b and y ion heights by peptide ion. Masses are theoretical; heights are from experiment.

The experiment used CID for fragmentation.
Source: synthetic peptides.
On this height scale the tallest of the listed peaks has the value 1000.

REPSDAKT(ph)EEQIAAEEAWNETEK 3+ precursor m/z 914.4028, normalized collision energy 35
(286.151 : 167) <b_2>
(310.648 : 50) <y_5^2>
(328.654 : 50) <b_6^2>
(377.203 : 200) <y_3>
(383.204 : 83) <b_3>
(392.701 : 17) <b_7^2>
(403.688 : 50) <y_6^2>
(439.206 : 117) <y_7^2>
(470.236 : 267) <b_4>
(483.208 : 100) <b_8^2>
(506.246 : 133) <y_4>
(547.729 : 67) <b_9^2>
(568.249 : 133) <y_9^2>
(585.263 : 700) <b_5>
(603.767 : 117) <y_10^2>
(612.251 : 167) <b_10^2>
(620.289 : 483) <y_5>
(639.286 : 100) <y_11^2>
(656.300 : 317) <b_6>
(676.280 : 300) <b_11^2>
(695.828 : 83) <y_12^2>
(732.822 : 400) <b_12^2>
(759.857 : 133) <y_13^2>
(768.341 : 533) <b_13^2>
(784.395 : 450) <b_7>
(803.859 : 433) <b_14^2>
(806.368 : 800) <y_6>
(824.378 : 67) <y_14^2>
(868.380 : 400) <b_15^2>
(877.405 : 583) <y_7>
(888.900 : 167) <y_15^2>
(932.902 : 183) <b_16^2>
(965.409 : 50) <b_8>
(968.420 : 583) <b_17^2>
(1006.448 : 517) <y_8>
(1043.454 : 267) <y_17^2>
(1061.460 : 367) <b_18^2>
(1078.973 : 133) <y_18^2>
(1094.451 : 50) <b_9>
(1118.481 : 250) <b_19^2>
(1135.490 : 500) <y_9>
(1136.486 : 400) <y_19^2>
(1180.002 : 167) <y_20^2>
(1183.003 : 233) <b_20^2>
(1206.527 : 800) <y_10>
(1223.494 : 150) <b_10>
(1228.529 : 167) <y_21^2>
(1233.526 : 117) <b_21^2>
(1277.564 : 1000) <y_11>
(1293.050 : 33) <y_22^2>
(1298.048 : 250) <b_22^2>
(1351.553 : 50) <b_11>
(1390.649 : 217) <y_12>
(1464.637 : 50) <b_12>
(1518.707 : 100) <y_13>
(1606.711 : 33) <b_14>
(1647.750 : 17) <y_14>
(1776.792 : 17) <y_15>

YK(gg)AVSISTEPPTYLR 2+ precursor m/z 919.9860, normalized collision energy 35
(406.208 : 60) <b_2>
(451.266 : 20) <y_3>
(477.246 : 60) <b_3>
(576.314 : 130) <b_4>
(649.367 : 30) <y_5>
(663.346 : 50) <b_5>
(746.420 : 1000) <y_6>
(776.430 : 210) <b_6>
(838.454 : 10) <y_14^2>
(863.462 : 90) <b_7>
(875.462 : 90) <y_7>
(964.510 : 40) <b_8>
(976.510 : 90) <y_8>
(1063.542 : 390) <y_9>
(1093.552 : 480) <b_9>
(1176.626 : 90) <y_10>
(1190.605 : 10) <b_10>
(1263.658 : 280) <y_11>
(1362.726 : 90) <y_12>
(1388.706 : 10) <b_12>
(1433.763 : 160) <y_13>
(1551.769 : 10) <b_13>
(1664.853 : 10) <b_14>

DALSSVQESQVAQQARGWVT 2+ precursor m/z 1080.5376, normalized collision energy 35
(573.288 : 10) <b_6>
(618.336 : 120) <y_5>
(689.373 : 90) <y_6>
(701.346 : 10) <b_7>
(794.397 : 10) <y_14^2>
(817.432 : 120) <y_7>
(830.389 : 50) <b_8>
(849.924 : 30) <b_16^2>
(878.435 : 40) <b_17^2>
(887.448 : 10) <y_16^2>
(917.421 : 20) <b_9>
(930.964 : 20) <y_17^2>
(945.490 : 150) <y_8>
(971.474 : 770) <b_18^2>
(987.506 : 20) <y_18^2>
(1016.527 : 220) <y_9>
(1021.008 : 1000) <b_19^2>
(1023.024 : 20) <y_19^2>
(1045.480 : 40) <b_10>
(1115.596 : 70) <y_10>
(1144.548 : 140) <b_11>
(1215.585 : 80) <b_12>
(1243.654 : 40) <y_11>
(1330.686 : 80) <y_12>
(1343.644 : 60) <b_13>
(1459.729 : 40) <y_13>
(1471.702 : 50) <b_14>
(1542.740 : 90) <b_15>
(1587.787 : 50) <y_14>
(1698.841 : 70) <b_16>
(1755.862 : 20) <b_17>

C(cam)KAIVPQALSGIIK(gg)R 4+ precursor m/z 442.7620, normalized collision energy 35
(175.119 : 10) <y_1>
(265.674 : 40) <y_3^2>
(286.665 : 100) <b_5^2>
(335.191 : 20) <b_6^2>
(350.727 : 10) <y_5^2>
(394.243 : 70) <y_6^2>
(399.575 : 1000) <y_10^3>
(417.257 : 60) <y_2>
(432.598 : 20) <y_11^3>
(434.739 : 30) <b_8^2>
(450.785 : 20) <y_7^2>
(473.254 : 60) <b_4>
(486.303 : 110) <y_8^2>
(530.341 : 60) <y_3>
(534.797 : 10) <b_10^2>
(550.333 : 40) <y_9^2>
(563.308 : 20) <b_11^2>
(572.323 : 260) <b_5>
(598.859 : 360) <y_10^2>
(619.850 : 40) <b_12^2>